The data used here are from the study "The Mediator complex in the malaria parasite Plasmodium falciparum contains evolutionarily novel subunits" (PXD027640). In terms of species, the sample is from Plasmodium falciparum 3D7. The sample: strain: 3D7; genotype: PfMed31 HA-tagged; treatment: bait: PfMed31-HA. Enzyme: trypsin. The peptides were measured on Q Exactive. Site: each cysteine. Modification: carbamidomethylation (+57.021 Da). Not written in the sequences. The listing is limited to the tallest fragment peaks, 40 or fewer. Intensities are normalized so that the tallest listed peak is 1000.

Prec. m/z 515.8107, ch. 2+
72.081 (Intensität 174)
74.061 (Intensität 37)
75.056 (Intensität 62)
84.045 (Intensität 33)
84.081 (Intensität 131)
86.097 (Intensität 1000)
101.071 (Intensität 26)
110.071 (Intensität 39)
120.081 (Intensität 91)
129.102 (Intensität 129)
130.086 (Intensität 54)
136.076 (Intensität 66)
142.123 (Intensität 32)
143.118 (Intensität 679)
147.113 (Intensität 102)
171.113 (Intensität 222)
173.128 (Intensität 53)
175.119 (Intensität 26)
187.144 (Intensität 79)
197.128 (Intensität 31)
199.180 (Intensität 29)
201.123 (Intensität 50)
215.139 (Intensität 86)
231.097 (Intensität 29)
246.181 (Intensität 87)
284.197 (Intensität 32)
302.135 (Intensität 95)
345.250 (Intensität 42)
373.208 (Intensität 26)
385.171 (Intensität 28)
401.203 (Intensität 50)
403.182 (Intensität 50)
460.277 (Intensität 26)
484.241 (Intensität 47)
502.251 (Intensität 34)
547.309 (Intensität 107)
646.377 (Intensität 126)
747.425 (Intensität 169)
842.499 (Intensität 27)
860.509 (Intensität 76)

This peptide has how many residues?
Residue count: 10.

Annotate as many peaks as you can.
y1	147.113
y2	246.181
y3	345.250
y4	460.277
y5	547.309
y6	646.377
y7	747.425
y8	860.509
b2	171.113
b3	284.197
y1-H2O	129.102
y1-NH3	130.086
y8-H2O	842.499
a2	143.118
int TV-CO	173.128
int LT-CO	187.144
int LT-H2O	197.128
int TV	201.123
int LT	215.139
int VSD	302.135
int VSDV	401.203
int TVSD	403.182
imm V	72.081
imm T	74.061
imm K-NH3	84.081
imm L/I	86.097

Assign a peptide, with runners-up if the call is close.
GILTVSDVVK [confident]